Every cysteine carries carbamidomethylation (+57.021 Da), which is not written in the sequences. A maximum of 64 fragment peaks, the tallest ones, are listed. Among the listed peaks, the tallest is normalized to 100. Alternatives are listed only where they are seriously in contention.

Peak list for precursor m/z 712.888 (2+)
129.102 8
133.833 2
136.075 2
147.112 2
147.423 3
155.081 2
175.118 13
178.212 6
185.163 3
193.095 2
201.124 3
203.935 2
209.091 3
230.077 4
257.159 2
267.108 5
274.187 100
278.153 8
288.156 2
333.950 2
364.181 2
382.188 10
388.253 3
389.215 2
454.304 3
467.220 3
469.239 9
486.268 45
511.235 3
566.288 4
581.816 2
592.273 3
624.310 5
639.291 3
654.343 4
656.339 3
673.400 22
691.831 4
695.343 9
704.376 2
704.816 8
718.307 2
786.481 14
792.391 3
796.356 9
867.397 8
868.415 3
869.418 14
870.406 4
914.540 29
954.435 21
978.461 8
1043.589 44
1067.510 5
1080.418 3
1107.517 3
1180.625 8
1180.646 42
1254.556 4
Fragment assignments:
* 175.118 = y1
* 267.108 = int. HE
* 364.181 = b3-H2O
* 382.188 = b3
* 486.268 = y4-NH3
* 511.235 = b4
* 581.816 = y10-H2O²⁺
* 639.291 = b5
* 656.339 = y11²⁺
* 673.400 = y6
* 704.376 = precursor-NH3²⁺
* 786.481 = y7
* 914.540 = y8
* 1043.589 = y9
* 1180.646 = y10
Proposed sequence: LMHEQLGIVQTR
Match probability: 0.99
Modifications: none; Cleavages seen: 7 of 11; Protein's organism: Trichoplusia ni; Measured neutral mass: 1423.761 Da; Residues the ladder does not order: G7-T11

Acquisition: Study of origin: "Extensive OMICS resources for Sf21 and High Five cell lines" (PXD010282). Species listed for the study: Spodoptera frugiperda and Trichoplusia ni. Sample details: strain: High Five; material: cells; extract: tryptic peptides, high pH reversed-phase prefractionated; method: MaxQuant Andromeda peak list, HCD FTMS. The proteins were cleaved with trypsin. Fragment m/z values are singly charged equivalents where a charge could be assigned, and as recorded otherwise.